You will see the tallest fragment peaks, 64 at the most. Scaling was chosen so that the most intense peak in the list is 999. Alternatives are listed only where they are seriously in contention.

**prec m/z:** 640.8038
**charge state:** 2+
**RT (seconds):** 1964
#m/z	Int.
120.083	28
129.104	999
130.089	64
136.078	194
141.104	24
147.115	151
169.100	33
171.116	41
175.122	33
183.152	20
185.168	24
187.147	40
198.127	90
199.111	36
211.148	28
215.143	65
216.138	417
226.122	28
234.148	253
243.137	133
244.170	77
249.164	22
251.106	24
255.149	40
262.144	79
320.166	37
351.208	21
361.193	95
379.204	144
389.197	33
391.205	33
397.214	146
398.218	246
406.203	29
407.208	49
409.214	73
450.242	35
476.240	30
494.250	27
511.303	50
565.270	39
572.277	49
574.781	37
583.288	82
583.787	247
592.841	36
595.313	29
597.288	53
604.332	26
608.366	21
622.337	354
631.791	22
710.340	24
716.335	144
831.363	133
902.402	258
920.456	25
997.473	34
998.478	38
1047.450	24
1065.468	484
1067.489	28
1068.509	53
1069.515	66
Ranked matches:
#1 SKYADGSYFDK, 99%
Observed mass: 1279.593 Da
Ions assigned:
y1-H2O: 129.104
y9: 1065.468
b2: 216.138
y8: 902.402
immonium Y: 136.078
y1: 147.115
y6: 716.335
b3: 379.204
y7: 831.363
b3-H2O: 361.193
b2-H2O: 198.127
y2: 262.144
y3: 409.214
y1-NH3: 130.089
y10++: 597.288
y4: 572.277
b5: 565.270
b2-NH3: 199.111
b4: 450.242
y3-H2O: 391.205
immonium F: 120.083
int(SY): 251.106
y9-H2O: 1047.450
a3: 351.208

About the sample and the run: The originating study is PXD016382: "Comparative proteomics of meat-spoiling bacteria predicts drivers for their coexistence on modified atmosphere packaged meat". Sample details: material: bacterial cells; medium: meat simulation medium; time: exponential growth phase. Protease used: trypsin. The fragmentation method was HCD, and the measurements were made on Q Exactive HF-X.